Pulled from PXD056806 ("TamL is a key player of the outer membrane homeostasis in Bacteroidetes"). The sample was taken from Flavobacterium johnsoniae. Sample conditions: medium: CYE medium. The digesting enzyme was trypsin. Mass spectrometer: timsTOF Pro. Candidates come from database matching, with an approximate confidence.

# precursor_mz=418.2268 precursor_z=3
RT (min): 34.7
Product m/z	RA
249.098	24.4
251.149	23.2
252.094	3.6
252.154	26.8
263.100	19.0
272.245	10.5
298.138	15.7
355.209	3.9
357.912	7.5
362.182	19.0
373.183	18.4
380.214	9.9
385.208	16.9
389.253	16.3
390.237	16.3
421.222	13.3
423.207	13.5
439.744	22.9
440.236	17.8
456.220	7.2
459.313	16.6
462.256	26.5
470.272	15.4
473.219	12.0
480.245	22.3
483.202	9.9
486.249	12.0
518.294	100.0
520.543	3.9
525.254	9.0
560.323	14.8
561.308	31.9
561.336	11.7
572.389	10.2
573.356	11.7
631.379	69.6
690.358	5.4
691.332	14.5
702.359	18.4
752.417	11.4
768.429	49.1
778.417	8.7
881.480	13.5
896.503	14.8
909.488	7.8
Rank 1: DQLQHIEITR [0.50] or DQLQHLEITR [0.50]
These differ only by I and L, which have the same mass.
Observed mass: 1251.659 Da
Labelled peaks (top candidate): {"518.294": "y(4)", "631.379": "y(5)", "768.429": "y(6)", "439.744": "y(7)-H2O(2+)", "480.245": "b(8)-H2O(2+)", "440.236": "y(7)-NH3(2+)", "389.253": "y(3)", "560.323": "y(9)-H2O(2+)", "896.503": "y(7)"}